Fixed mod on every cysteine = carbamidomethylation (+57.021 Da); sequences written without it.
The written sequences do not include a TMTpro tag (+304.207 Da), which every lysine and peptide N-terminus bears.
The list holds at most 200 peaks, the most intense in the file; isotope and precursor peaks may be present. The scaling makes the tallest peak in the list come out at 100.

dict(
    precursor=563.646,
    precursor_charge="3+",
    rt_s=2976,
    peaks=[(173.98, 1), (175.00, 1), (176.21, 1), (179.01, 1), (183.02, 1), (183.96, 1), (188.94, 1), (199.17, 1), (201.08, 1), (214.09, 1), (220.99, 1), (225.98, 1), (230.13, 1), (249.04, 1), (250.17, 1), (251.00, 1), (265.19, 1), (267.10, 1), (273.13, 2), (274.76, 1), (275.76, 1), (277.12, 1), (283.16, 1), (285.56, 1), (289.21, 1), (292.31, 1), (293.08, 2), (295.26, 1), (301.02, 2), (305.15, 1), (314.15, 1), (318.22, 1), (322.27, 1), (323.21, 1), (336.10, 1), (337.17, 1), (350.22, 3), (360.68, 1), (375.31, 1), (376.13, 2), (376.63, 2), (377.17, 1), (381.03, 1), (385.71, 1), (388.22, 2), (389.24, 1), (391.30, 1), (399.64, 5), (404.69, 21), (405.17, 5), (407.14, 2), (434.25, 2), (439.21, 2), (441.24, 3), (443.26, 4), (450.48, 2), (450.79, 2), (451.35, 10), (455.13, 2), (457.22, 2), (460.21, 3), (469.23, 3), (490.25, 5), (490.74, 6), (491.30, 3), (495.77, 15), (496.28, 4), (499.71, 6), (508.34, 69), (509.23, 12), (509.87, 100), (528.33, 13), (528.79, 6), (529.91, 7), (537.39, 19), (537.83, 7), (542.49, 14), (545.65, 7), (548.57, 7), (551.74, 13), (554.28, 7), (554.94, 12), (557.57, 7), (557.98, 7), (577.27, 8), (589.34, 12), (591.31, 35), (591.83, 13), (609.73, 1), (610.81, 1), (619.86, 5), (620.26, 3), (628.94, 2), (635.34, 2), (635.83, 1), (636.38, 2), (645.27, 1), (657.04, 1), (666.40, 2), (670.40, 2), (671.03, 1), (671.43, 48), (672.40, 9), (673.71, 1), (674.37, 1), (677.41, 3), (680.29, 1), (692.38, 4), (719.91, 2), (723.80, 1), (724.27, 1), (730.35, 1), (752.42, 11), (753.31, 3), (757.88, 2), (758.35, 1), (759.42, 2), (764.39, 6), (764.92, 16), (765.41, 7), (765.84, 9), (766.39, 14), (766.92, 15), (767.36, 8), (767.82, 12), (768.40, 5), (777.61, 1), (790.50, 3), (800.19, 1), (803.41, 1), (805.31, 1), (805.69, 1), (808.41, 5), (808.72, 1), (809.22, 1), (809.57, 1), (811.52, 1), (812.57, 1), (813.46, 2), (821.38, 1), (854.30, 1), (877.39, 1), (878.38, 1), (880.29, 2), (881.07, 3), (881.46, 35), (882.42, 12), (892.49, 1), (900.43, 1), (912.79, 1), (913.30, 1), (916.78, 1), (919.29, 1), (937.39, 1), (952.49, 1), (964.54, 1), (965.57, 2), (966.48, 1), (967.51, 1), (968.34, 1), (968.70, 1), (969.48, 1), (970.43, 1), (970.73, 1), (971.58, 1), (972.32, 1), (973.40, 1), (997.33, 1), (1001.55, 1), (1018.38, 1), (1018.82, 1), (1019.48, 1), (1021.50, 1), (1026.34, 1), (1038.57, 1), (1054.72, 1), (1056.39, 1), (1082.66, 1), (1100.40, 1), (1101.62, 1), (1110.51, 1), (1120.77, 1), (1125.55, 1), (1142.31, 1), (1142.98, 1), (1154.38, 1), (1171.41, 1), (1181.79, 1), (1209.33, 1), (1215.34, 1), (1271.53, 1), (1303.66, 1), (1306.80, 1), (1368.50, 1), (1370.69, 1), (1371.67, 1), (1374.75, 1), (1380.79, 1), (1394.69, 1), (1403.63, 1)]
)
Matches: {"NAVYEHYGK": "near certain"}
Calculated mass: 1687.9179 Da
Backbone bonds with an ion: 7 of 8
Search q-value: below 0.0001
Taxon: Streptomyces formicae
Precursor neutral mass: 1687.916 Da
Residues the ladder does not order: N1-A2
Ion assignments: 376.63 b4++ | 404.69 y4++ | 434.25 y1-NH3 | 441.24 b5++ | 451.35 y1 | 460.21 y5-H2O++ | 469.23 y5++ | 490.25 b2 | 508.34 y2 | 509.23 y2 isotope | 509.87 b6++ | 589.34 b3 | 591.31 b7++ | 619.86 b8++ | 671.43 y3 | 672.40 y3 isotope | 752.42 b4 | 753.31 b4 isotope | 808.41 y4 | 881.46 b5 | 882.42 b5 isotope

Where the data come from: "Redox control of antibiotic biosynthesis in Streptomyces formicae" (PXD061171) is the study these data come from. The sample was taken from Streptomyces formicae. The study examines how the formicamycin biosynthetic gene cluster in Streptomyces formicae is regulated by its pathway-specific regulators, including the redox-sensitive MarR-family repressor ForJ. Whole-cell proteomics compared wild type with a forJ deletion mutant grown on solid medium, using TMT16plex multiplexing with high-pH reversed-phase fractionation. Conditions of this sample: material: whole-cell biomass; medium: SFM agar; time: 5 days growth. The protease used was trypsin. Instrument = Orbitrap Eclipse; fragmentation = CID. Fragments were measured at unit resolution, so match them within 0.5 m/z.